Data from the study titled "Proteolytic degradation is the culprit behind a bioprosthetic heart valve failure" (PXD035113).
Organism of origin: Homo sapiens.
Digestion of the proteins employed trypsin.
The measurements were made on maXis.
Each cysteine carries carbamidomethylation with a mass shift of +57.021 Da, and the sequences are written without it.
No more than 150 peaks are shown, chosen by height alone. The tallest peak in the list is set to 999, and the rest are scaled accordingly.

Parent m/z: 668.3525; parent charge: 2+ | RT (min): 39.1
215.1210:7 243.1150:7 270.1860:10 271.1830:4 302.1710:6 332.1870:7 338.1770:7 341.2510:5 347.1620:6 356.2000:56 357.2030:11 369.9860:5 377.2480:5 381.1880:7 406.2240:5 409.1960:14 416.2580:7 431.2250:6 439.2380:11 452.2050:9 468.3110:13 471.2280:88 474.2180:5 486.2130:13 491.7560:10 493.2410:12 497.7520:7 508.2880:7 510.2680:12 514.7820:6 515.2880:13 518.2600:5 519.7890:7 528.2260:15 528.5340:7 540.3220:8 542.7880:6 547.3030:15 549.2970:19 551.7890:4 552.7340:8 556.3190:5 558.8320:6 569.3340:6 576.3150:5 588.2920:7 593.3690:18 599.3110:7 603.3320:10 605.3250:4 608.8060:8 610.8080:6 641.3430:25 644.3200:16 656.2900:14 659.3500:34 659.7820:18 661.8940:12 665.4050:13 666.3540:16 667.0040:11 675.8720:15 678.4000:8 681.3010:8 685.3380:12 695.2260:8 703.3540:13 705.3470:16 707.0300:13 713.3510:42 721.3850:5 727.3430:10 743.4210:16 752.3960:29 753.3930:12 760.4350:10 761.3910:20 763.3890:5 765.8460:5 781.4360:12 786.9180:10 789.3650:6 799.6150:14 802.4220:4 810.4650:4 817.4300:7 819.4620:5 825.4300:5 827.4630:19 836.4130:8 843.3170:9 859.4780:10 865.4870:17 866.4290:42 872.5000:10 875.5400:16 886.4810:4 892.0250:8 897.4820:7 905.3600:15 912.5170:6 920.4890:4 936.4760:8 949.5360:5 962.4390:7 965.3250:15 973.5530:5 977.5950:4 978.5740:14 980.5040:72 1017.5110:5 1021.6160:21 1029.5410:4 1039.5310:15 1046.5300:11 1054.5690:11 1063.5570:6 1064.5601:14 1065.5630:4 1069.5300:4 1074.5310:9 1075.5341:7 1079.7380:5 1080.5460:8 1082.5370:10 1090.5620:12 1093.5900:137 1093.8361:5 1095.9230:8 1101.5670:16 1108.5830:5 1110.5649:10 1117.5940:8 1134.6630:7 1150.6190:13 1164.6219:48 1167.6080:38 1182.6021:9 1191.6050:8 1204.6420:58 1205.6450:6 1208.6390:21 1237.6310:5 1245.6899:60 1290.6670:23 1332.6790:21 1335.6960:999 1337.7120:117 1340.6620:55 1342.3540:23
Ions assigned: 338.1770 [y2]; 439.2380 [y3]; 493.2410 [y4-NH3]; 510.2680 [y4]; 659.3500 [prec-H2O^2+]; 713.3510 [b6]; 752.3960 [y6]; 753.3930 [y6 M+1]; 866.4290 [y7]; 897.4820 [b8]; 980.5040 [b9-H2O]; 1090.5620 [y9-H2O]; 1108.5830 [y9]; 1335.6960 [prec]
Top hit: ARLENEIATYR
Reliability: strong, 90%
Modified residues: none | Formula: C57H94N18O19 | Calculated monoisotopic mass: 1334.6943 Da | Bonds covered: 7 of 10 | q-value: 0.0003 | Source protein: Keratin, type I cuticular Ha7 (KRT37, O76014) | Position in protein: 395-405 | Observed mass: 1334.690 Da